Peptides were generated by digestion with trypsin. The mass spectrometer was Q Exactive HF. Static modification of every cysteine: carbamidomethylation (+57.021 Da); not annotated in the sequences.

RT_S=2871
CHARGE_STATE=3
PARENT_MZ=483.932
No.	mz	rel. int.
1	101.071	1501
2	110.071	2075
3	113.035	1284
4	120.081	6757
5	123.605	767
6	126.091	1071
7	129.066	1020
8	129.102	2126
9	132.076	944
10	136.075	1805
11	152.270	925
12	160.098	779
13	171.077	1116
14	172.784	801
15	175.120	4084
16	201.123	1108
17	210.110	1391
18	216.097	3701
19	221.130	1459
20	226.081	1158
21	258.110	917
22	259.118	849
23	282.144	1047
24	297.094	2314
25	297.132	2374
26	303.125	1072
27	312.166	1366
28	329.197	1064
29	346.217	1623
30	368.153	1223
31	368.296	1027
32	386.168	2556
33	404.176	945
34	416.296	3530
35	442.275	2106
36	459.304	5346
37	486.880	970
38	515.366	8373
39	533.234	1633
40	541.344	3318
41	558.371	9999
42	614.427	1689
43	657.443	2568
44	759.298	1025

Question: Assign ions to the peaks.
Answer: 101.071 imm Q | 120.081 imm F | 175.120 y1 | 216.097 b2 | 303.125 b3 | 329.197 y2-NH3 | 346.217 y2 | 386.168 b4-H2O | 404.176 b4 | 442.275 y3-NH3 | 459.304 y3 | 533.234 b5-H2O | 541.344 y4-NH3 | 558.371 y4 | 657.443 y5

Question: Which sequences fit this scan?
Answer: TNSTFNQVVLK[+43.0058]R
Chance of being right: 0.90